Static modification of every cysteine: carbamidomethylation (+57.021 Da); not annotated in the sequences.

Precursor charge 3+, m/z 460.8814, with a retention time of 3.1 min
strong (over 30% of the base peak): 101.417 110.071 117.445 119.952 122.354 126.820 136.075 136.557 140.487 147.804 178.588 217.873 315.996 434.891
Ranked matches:
1. QAATQQNWDYR (tentative)
Annotated peaks: 136.075 -> immonium Y

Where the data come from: Digestion protease: trypsin. For these measurements the instrument was Orbitrap Fusion Lumos.